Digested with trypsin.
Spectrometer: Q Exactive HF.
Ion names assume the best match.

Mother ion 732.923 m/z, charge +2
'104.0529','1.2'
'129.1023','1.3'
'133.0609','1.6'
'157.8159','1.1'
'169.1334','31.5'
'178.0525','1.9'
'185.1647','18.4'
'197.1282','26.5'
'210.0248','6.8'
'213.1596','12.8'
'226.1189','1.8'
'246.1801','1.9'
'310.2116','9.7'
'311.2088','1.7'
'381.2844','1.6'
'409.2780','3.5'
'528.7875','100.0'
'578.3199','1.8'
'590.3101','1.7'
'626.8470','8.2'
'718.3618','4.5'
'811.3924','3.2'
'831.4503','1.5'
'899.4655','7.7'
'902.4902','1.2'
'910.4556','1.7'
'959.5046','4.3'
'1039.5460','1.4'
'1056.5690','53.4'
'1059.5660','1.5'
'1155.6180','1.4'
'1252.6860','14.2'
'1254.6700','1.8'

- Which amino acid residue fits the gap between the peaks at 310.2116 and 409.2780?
  Delta = 99.0664; match: valine (V) (residue mass 99.0684).

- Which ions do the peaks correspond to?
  [(246.1801, "y2"), (590.3101, "y5"), (718.3618, "y6"), (831.4503, "y7"), (902.4902, "y8"), (959.5046, "y9"), (1056.5690, "y10"), (528.7875, "y10 2+"), (1155.6180, "y11"), (578.3199, "y11 2+"), (1252.6860, "y12"), (626.8470, "y12 2+"), (213.1596, "b2"), (310.2116, "b3"), (409.2780, "b4"), (129.1023, "y1-H2O"), (1039.5460, "y10-NH3"), (185.1647, "a2"), (381.2844, "a4"), (169.1334, "internal PV-CO"), (197.1282, "internal PV"), (226.1189, "internal PGA")]

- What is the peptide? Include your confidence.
  VIPVPGAIQNTEVK
How sure: 0.99

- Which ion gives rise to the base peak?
  It is y10 2+ at m/z 528.7875: the last 10 residues (PGAIQNTEVK), charge 2+.

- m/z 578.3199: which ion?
  The ion y11 2+ accounts for m/z 578.3199: the last 11 residues (VPGAIQNTEVK), charge 2+.

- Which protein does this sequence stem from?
  16.6 kDa small heat shock protein, molecular chaperon (hsp17, P72977), residues 105 to 118.

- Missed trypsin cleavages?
  The peptide contains none.